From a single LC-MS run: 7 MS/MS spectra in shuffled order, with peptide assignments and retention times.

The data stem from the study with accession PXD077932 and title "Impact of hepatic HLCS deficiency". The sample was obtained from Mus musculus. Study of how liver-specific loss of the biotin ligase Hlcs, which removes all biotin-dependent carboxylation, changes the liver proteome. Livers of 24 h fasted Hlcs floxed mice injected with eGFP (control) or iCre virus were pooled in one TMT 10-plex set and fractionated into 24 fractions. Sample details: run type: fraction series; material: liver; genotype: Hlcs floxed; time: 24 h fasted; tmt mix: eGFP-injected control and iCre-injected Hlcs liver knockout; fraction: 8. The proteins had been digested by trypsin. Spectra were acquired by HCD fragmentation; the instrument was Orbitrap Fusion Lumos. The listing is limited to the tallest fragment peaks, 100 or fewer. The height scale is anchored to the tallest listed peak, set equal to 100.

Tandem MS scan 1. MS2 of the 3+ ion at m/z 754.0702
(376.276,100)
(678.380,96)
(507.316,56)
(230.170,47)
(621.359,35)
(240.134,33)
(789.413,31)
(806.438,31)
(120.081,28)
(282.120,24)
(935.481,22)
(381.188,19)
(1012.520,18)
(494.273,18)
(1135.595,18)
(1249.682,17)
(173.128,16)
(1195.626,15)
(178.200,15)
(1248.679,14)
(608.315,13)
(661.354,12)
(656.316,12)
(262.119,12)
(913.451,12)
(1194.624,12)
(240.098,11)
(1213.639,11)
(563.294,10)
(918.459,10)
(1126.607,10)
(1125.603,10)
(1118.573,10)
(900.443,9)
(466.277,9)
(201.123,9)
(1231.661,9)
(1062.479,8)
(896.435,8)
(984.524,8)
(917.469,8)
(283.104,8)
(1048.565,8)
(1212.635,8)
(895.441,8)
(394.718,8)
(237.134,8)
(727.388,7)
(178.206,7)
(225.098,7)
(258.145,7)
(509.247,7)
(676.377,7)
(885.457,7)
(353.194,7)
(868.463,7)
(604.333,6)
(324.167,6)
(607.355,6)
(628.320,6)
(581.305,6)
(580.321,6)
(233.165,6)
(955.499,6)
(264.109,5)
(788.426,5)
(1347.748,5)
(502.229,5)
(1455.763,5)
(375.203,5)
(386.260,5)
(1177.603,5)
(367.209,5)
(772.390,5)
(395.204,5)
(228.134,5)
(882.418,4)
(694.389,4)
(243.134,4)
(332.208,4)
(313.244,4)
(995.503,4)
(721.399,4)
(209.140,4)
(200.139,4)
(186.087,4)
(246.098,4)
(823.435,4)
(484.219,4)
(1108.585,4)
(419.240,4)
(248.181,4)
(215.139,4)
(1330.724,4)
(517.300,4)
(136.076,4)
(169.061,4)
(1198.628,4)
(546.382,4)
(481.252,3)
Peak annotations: 120.08 is imm(F); 173.13 is internal-SI-CO; 186.09 is internal-QG; 200.14 is internal-NL-CO; 201.12 is internal-SI; 209.14 is internal-HV-CO; 215.14 is internal-LE-CO; 225.10 is internal-SH; 228.13 is internal-NL; 230.17 is whole tag; 237.13 is internal-HV; 240.13 is b3-H2O; 243.13 is internal-LE; 258.15 is b3; 262.12 is internal-FN; 264.11 is internal-GSH-H2O; 282.12 is internal-GSH; 324.17 is internal-SHV; 375.20 is internal-IFN; 376.28 is y1; 381.19 is internal-GSHV; 395.20 is internal-LGSH; 502.23 is b5-NH3; 507.32 is y2; 604.33 is y3-NH3; 621.36 is y3; 661.35 is y4-NH3; 678.38 is y4; 789.41 is y5-NH3; 806.44 is y5; 885.46 is a9; 895.44 is b9-H2O; 913.45 is b9; 917.47 is y6-H2O; 918.46 is y6-NH3; 935.48 is y6; 984.52 is a10; 995.50 is b10-NH3; 1012.52 is b10; 1048.57 is y7; 1108.59 is b11-NH3; 1118.57 is y8-NH3; 1125.60 is b11; 1126.61 is b11 iso1; 1135.60 is y8; 1194.62 is b12-H2O; 1195.63 is b12-H2O iso1; 1212.64 is b12; 1213.64 is b12 iso1; 1231.66 is y9-NH3; 1248.68 is y9; 1249.68 is y9 iso1; 1330.72 is y10-NH3; 1347.75 is y10
ID: GSIFNLGSHVLSLEQGNMK[TMT6plex] 0.99
tR = 66.4 min

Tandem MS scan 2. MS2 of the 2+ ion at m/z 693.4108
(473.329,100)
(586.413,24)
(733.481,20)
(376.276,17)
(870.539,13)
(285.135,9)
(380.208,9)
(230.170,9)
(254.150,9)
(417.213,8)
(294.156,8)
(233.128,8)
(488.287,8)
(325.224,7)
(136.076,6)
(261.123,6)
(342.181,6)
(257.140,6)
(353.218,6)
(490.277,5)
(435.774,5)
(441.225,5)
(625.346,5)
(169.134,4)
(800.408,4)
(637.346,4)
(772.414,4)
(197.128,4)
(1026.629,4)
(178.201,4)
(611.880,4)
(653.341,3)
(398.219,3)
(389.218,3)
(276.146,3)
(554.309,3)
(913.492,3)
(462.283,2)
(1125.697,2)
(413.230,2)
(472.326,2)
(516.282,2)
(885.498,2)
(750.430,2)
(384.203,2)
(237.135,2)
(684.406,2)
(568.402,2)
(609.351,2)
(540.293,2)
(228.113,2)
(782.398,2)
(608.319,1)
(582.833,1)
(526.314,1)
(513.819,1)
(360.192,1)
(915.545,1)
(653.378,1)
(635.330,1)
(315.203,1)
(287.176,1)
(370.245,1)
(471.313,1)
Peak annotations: 136.08 is imm(Y); 169.13 is internal-PV-CO; 197.13 is internal-PV; 230.17 is whole tag; 233.13 is a2; 237.14 is internal-VH; 254.15 is internal-PVG; 257.14 is internal-HF-CO; 261.12 is b2; 285.14 is internal-HF; 294.16 is internal-GVH; 342.18 is b3-H2O; 353.22 is internal-PVGV; 360.19 is b3; 376.28 is y1; 384.20 is internal-VHF; 389.22 is a4; 398.22 is internal-HFL; 417.21 is b4; 435.77 is y5 2+; 441.23 is internal-GVHF; 473.33 is y2; 488.29 is a5; 490.28 is internal-PVGVH; 513.82 is y7 2+; 516.28 is b5; 568.40 is y3-H2O; 586.41 is y3; 611.88 is y9 2+; 625.35 is a6; 635.33 is b6-H2O; 637.35 is internal-PVGVHF; 653.34 is b6; 684.41 is prec-H2O 2+; 733.48 is y4; 772.41 is a7; 782.40 is b7-H2O; 800.41 is b7; 870.54 is y5; 885.50 is a8; 913.49 is b8; 1026.63 is y7; 1125.70 is y8
ID: YPVGVHFLPK[TMT6plex] 0.99
tR = 54.5 min

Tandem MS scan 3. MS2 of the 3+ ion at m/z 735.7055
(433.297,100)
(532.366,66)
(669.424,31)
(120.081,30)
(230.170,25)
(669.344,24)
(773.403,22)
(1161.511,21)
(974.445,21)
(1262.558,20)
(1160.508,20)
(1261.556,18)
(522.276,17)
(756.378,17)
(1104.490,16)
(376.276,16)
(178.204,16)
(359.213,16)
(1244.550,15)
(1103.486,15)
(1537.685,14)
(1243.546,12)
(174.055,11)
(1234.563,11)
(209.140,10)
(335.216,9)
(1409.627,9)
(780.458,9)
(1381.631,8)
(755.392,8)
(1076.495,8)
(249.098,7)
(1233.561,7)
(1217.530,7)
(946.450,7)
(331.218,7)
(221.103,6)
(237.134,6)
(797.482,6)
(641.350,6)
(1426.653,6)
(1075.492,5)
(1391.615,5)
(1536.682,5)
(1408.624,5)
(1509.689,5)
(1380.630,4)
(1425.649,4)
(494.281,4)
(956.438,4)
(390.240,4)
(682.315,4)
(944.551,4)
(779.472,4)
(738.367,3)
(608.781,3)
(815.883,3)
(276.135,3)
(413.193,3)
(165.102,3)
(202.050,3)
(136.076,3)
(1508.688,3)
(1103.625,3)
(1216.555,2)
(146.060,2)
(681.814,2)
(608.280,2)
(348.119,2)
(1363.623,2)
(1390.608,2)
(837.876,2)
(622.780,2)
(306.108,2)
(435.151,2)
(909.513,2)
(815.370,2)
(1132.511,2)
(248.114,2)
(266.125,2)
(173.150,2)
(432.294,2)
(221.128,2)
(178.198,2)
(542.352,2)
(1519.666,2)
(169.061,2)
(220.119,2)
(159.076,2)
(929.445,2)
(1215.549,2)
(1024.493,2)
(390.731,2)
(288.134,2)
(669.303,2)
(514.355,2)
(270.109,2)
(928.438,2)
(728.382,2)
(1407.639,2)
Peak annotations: 120.08 is imm(F); 136.08 is imm(Y); 159.08 is internal-GT; 209.14 is internal-HV-CO; 230.17 is whole tag; 237.13 is internal-HV; 266.13 is internal-QH; 276.14 is internal-FQ; 306.11 is internal-SW[Dioxidation]; 331.22 is a1; 335.22 is y4 2+; 348.12 is internal-W[Dioxidation]E; 359.21 is b1; 376.28 is y1; 390.73 is y5-NH3 2+; 413.19 is internal-FQH; 433.30 is y2; 435.15 is internal-SW[Dioxidation]E; 494.28 is a2; 514.36 is y3-H2O; 522.28 is b2; 532.37 is y3; 641.35 is a3; 669.34 is b3; 669.42 is y4; 728.38 is a4; 738.37 is b4-H2O; 756.38 is b4; 780.46 is y5-NH3; 797.48 is y5; 944.55 is y6; 946.45 is a5; 956.44 is b5-H2O; 974.45 is b5; 1075.49 is a6; 1103.49 is b6; 1104.49 is b6 iso1; 1132.51 is a7; 1160.51 is b7; 1161.51 is b7 iso1; 1233.56 is a8; 1234.56 is a8 iso1; 1243.55 is b8-H2O; 1244.55 is b8-H2O iso1; 1261.56 is b8; 1262.56 is b8 iso1; 1380.63 is a9; 1390.61 is b9-H2O; 1408.62 is b9; 1508.69 is a10; 1509.69 is a10 iso1; 1519.67 is b10-NH3; 1536.68 is b10
ID: [TMT6plex]-EYFSW[Dioxidation]EGTFQHVGK[TMT6plex] 0.90
tR = 61.1 min

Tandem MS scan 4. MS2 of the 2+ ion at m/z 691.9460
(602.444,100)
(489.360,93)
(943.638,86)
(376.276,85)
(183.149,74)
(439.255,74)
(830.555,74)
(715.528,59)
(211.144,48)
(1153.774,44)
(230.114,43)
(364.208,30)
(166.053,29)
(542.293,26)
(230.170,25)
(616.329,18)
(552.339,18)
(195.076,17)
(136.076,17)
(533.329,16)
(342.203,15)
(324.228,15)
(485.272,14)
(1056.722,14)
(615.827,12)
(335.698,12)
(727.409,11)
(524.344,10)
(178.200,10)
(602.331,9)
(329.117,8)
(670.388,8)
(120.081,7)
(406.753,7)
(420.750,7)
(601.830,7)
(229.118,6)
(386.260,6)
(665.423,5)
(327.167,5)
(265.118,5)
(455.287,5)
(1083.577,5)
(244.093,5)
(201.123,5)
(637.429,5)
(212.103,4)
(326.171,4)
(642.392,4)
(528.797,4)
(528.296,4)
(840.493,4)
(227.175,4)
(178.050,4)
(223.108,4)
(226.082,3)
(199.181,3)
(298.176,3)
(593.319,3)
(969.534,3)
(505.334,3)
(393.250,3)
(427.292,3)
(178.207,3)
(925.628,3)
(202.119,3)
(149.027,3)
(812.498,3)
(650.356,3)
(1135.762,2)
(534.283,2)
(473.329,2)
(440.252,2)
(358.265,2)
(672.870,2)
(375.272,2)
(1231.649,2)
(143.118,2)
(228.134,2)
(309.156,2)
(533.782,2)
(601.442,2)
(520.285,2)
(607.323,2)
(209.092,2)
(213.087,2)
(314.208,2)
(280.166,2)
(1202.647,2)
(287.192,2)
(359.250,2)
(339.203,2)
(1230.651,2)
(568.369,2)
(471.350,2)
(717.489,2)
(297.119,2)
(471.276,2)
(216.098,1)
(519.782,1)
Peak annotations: 183.15 is internal-PI-CO; 199.18 is internal-IL-CO; 201.12 is internal-LD-CO; 202.12 is a2; 211.14 is internal-PI; 212.10 is b2-H2O; 213.09 is b2-NH3; 227.18 is internal-IL; 229.12 is internal-LD; 230.11 is b2; 230.17 is whole tag; 309.16 is b3-H2O; 324.23 is internal-PIL; 327.17 is b3; 339.20 is internal-QPI; 342.20 is internal-ILD; 358.27 is y1-H2O; 359.25 is y1-NH3; 376.28 is y1; 439.26 is internal-PILD; 440.25 is b4; 455.29 is internal-ILDI; 471.35 is y2-H2O; 489.36 is y2; 552.34 is internal-PILDI; 602.44 is y3; 650.36 is b6-H2O; 665.42 is internal-PILDIL; 715.53 is y4; 830.56 is y5; 925.63 is y6-H2O; 943.64 is y6; 1056.72 is y7; 1135.76 is y8-H2O; 1153.77 is y8
ID: TQPILDILLK[TMT6plex] 0.99
tR = 71.5 min

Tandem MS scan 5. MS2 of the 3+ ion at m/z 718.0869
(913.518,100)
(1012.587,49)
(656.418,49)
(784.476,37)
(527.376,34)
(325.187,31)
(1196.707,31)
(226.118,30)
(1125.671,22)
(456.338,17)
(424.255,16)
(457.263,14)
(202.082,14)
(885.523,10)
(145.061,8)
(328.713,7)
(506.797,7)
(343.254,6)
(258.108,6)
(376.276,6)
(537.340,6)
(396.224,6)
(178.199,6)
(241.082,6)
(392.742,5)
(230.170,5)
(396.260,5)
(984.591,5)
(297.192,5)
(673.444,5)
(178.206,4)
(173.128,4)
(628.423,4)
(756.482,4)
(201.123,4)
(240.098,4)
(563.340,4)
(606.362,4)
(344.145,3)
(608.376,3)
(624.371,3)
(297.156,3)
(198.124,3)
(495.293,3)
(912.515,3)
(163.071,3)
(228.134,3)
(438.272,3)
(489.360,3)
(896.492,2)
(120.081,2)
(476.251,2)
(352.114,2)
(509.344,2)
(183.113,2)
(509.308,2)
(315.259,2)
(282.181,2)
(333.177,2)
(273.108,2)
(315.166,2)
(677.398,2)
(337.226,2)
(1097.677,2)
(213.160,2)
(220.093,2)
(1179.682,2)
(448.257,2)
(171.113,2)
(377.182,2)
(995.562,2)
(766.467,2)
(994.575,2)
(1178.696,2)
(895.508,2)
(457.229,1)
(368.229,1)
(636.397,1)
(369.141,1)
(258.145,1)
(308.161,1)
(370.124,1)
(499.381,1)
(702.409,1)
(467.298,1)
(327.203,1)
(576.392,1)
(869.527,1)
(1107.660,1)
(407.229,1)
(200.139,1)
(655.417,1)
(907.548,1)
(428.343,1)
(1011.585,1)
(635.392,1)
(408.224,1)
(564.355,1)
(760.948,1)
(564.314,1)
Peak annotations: 145.06 is y2-H2O; 163.07 is y2; 171.11 is internal-LG; 173.13 is internal-LS-CO; 183.11 is internal-LS-H2O; 198.12 is internal-PQ-CO; 200.14 is internal-QV-CO; 201.12 is internal-LS; 202.08 is y3-H2O; 213.16 is internal-VL; 220.09 is y3; 226.12 is internal-PQ; 228.13 is internal-QV; 230.17 is whole tag; 240.10 is internal-EQ-H2O; 258.11 is internal-EQ; 258.15 is internal-SLG; 282.18 is internal-LAP; 297.16 is internal-APQ; 315.17 is y4-H2O; 315.26 is a1; 325.19 is internal-PQV; 327.20 is internal-QVV; 333.18 is y4; 343.25 is b1; 396.22 is internal-APQV; 424.26 is internal-PQVV; 428.34 is a2; 456.34 is b2; 499.38 is a3; 527.38 is b3; 537.34 is internal-PQVVL; 624.37 is internal-PQVVLS; 628.42 is a4; 656.42 is b4; 756.48 is a5; 766.47 is b5-H2O; 784.48 is b5; 885.52 is a6; 895.51 is b6-H2O; 896.49 is b6-NH3; 913.52 is b6; 984.59 is a7; 994.58 is b7-H2O; 995.56 is b7-NH3; 1012.59 is b7; 1097.68 is a8; 1107.66 is b8-H2O; 1125.67 is b8; 1178.70 is b9-H2O; 1179.68 is b9-NH3; 1196.71 is b9
ID: [TMT6plex]-LLAEQEVLAPQVVLSLGGS 0.99
tR = 78.4 min

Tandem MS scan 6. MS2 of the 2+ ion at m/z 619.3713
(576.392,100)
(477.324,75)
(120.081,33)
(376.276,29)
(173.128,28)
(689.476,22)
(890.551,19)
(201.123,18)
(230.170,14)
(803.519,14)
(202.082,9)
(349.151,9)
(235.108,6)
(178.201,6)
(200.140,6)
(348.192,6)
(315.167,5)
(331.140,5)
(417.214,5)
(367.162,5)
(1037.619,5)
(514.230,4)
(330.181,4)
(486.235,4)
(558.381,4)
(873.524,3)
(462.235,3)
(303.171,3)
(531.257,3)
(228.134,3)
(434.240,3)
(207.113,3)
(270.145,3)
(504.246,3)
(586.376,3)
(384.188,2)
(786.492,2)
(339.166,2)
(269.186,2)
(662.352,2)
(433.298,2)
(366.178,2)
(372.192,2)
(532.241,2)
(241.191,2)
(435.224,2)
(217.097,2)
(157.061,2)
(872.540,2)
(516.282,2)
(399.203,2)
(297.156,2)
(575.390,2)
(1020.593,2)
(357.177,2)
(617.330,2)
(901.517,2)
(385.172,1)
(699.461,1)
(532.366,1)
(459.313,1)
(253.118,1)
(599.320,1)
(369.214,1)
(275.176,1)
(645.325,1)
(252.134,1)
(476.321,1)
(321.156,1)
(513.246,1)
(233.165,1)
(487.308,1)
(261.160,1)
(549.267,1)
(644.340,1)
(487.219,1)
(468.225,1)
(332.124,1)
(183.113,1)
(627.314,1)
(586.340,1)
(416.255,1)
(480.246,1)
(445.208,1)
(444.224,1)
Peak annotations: 120.08 is imm(F); 173.13 is a2; 183.11 is b2-H2O; 200.14 is internal-NI-CO; 201.12 is b2; 202.08 is internal-SN; 207.11 is internal-FS-CO; 217.10 is internal-FS-H2O; 228.13 is internal-NI; 230.17 is whole tag; 233.17 is internal-LF-CO; 235.11 is internal-FS; 261.16 is internal-LF; 297.16 is internal-SNI-H2O; 315.17 is internal-SNI; 330.18 is b3-H2O; 331.14 is internal-FSN-H2O; 348.19 is b3; 349.15 is internal-FSN; 376.28 is y1; 417.21 is b4-H2O; 435.22 is b4; 459.31 is y2-H2O; 462.24 is internal-LFSN; 477.32 is y2; 531.26 is b5-H2O; 532.24 is b5-NH3; 549.27 is b5; 558.38 is y3-H2O; 576.39 is y3; 644.34 is b6-H2O; 645.33 is b6-NH3; 662.35 is b6; 689.48 is y4; 786.49 is y5-NH3; 803.52 is y5; 872.54 is y6-H2O; 873.52 is y6-NH3; 890.55 is y6; 1020.59 is y7-NH3; 1037.62 is y7
ID: SLFSNIVTK[TMT6plex] 0.99
tR = 60.8 min

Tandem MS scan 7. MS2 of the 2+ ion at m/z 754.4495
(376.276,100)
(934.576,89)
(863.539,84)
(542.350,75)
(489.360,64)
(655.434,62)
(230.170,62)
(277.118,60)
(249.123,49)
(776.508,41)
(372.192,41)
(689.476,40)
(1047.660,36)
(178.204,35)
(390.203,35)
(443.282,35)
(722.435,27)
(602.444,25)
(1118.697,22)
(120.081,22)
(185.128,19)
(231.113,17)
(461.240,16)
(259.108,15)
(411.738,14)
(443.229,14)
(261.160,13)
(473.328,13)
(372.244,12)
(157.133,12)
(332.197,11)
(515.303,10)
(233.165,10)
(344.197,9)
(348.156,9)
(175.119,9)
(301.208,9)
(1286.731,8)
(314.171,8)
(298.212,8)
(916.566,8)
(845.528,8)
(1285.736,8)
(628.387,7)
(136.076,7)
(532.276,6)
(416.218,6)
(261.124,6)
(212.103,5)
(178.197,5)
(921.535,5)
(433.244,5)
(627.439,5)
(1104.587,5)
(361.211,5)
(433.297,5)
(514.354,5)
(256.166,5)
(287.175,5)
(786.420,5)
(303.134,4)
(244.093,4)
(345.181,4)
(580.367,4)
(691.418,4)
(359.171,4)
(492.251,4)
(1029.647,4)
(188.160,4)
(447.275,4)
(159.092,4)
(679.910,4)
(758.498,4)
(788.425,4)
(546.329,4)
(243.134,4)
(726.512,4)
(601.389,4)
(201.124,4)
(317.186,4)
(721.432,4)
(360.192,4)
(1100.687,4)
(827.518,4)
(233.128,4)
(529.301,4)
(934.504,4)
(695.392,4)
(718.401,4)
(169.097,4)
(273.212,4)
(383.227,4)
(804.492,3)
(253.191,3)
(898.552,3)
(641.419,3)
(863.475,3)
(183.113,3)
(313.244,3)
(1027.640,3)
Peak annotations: 120.08 is imm(F); 157.13 is internal-LA-CO; 183.11 is internal-SL-H2O; 185.13 is internal-LA; 201.12 is internal-SL; 230.17 is whole tag; 233.17 is internal-FL-CO; 249.12 is a2; 256.17 is internal-ALA; 259.11 is b2-H2O; 261.16 is internal-FL; 277.12 is b2; 298.21 is internal-LAL; 332.20 is internal-FLA; 372.19 is b3-H2O; 376.28 is y1; 390.20 is b3; 433.24 is a4; 443.23 is b4-H2O; 461.24 is b4; 489.36 is y2; 602.44 is y3; 689.48 is y4; 758.50 is y5-H2O; 776.51 is y5; 845.53 is y6-H2O; 863.54 is y6; 916.57 is y7-H2O; 934.58 is y7; 1029.65 is y8-H2O; 1047.66 is y8; 1100.69 is y9-H2O; 1118.70 is y9
ID: EFLALASSSLLK[TMT6plex] 0.99
tR = 67.6 min